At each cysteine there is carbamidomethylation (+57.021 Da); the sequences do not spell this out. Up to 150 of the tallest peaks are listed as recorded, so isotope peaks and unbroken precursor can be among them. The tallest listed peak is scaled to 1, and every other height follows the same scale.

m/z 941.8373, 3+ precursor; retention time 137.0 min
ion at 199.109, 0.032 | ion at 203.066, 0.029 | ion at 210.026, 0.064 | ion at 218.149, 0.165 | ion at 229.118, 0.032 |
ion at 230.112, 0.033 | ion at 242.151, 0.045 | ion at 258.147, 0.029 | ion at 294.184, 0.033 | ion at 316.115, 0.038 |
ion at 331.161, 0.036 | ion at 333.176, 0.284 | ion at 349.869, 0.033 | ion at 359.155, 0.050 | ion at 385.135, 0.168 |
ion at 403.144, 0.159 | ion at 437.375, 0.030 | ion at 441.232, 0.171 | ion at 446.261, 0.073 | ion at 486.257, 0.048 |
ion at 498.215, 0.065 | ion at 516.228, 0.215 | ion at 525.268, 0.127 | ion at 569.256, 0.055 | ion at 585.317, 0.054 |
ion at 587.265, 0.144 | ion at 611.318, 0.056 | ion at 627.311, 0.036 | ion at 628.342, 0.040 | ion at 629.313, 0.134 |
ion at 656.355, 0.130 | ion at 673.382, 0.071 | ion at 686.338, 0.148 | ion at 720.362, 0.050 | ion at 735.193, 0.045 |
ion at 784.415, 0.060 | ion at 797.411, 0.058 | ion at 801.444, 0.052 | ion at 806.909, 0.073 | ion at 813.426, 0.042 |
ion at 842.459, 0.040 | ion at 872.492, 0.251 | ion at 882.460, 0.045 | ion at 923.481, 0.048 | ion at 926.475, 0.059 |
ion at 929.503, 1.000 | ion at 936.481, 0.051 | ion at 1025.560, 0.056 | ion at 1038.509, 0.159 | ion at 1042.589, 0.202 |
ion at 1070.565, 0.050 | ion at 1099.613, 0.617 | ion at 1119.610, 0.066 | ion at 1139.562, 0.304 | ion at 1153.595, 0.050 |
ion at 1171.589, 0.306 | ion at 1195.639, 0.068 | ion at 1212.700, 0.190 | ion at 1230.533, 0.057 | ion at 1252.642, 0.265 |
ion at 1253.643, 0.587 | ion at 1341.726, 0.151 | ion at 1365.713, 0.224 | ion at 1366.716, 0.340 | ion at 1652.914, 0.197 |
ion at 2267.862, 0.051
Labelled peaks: 218.149 (y2); 333.176 (y3); 446.261 (y4); 673.382 (y6); 801.444 (y7); 872.492 (y8); 929.503 (y9); 1042.589 (y10); 1099.613 (y11); 1212.700 (y12); 1341.726 (y13); 1652.914 (y16); 230.112 (b3); 359.155 (b4); 587.265 (b6); 686.338 (b7); 1171.589 (b11); 656.355 (y6-NH3); 784.415 (y7-NH3); 1025.560 (y10-NH3); 569.256 (b6-H2O); 797.411 (b15-H2O++); 882.460 (b17-H2O++); 331.161 (a4); 199.109 (internal-PT); 229.118 (internal-EV); 242.151 (internal-IGA); 316.115 (internal-GEE); 441.232 (internal-PTLE); 486.257 (internal-VEEK)
Proposed sequence: TAGEEVVEEKVPTLEIGIGAQNLIDAK
Probability: 0.99
Molecular formula: C123H207N31O44
Theoretical neutral mass: 2822.4913 Da
Precursor mass error: -0.4 ppm
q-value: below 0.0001
Measured neutral mass: 2822.490 Da

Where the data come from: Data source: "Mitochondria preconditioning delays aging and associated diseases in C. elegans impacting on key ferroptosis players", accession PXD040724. The origin of the sample is Caenorhabditis elegans. Conditions of this sample: material: whole worms; extract: tryptic digest of worm lysate. Cleavage enzyme: trypsin. Run on Q Exactive.